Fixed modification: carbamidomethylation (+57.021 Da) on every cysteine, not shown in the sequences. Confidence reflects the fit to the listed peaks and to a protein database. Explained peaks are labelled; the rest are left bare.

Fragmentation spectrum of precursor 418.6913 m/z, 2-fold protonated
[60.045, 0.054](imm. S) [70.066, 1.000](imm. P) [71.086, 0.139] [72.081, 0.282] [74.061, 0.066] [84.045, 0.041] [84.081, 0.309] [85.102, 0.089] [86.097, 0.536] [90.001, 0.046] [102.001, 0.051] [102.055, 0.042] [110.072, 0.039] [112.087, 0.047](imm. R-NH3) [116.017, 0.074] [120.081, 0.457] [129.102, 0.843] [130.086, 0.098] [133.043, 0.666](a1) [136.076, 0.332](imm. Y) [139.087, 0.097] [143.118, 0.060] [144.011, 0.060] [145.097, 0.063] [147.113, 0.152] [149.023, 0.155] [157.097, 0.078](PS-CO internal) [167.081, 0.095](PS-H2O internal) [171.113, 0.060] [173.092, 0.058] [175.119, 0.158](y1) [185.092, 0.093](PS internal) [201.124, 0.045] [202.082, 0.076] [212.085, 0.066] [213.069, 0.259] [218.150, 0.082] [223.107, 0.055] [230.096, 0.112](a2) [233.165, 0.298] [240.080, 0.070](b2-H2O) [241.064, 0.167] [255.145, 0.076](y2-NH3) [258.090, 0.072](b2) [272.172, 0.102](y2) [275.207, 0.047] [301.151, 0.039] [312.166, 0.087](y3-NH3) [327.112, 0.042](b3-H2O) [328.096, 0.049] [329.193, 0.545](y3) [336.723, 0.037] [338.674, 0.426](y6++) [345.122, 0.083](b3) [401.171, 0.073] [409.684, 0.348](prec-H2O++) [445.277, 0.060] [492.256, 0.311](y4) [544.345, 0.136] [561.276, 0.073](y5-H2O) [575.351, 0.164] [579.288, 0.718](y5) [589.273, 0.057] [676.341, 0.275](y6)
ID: CPSYGPR, 99%
Monoisotopic mass: 835.3647 Da
Precursor error: +4.0 ppm
Explained intensity: 51%
Protein: FAD-dependent pyridine nucleotide-disulfide oxidoreductase (TEPIRE1_1469, F4LUX7)
Protein's organism: Tepidanaerobacter acetatoxydans
Neutral mass: 835.368 Da
Residues the ladder does not order: none

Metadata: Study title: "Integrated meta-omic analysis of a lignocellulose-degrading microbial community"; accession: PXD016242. Sample details: organism: SEM1b microbial consortium (Ruminiclostridium thermocellum, Coprothermobacter proteolyticus, Methanothermobacter thermautotrophicus and others); material: cells from culture; medium: spruce cellulose medium; time: 23 h. Digestion of the proteins employed trypsin. Spectra from Q Exactive, fragmentation method HCD.